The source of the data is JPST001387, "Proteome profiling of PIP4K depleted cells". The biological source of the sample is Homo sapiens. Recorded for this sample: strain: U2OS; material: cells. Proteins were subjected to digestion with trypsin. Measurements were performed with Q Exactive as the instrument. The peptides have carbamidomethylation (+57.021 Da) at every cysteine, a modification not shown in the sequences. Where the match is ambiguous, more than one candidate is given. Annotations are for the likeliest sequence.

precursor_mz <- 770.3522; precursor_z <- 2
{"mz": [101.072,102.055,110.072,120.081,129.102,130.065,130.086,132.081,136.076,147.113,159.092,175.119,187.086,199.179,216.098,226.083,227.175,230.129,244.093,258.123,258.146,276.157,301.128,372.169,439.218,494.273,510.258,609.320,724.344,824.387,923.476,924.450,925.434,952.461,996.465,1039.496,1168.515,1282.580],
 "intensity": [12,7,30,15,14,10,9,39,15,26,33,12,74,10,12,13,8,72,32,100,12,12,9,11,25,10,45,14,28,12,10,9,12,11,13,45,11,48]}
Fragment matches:
b2 258.123
a2 230.129
y11 1282.580
y4 510.258
y9 1039.496
Imm-W 159.092
NE internal 244.093
y6 724.344
y1 147.113
y3 439.218
Imm-Y 136.076
y1-H2O 129.102
y5 609.320
NE-H2O internal 226.083
y2-H2O 258.146
y2 276.157
NE-CO internal 216.098
y10 1168.515
b3 372.169
y8 952.461
WN internal 301.128
y1-NH3 130.086
Imm-E 102.055
Top candidate: AWNESDLDVAYEK
Certainty: 0.99
Molecular formula: C68H98N16O25; Explained intensity: 69%; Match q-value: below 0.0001; Taxon: Homo sapiens; Order taken from the database: A1-W2, D6-L7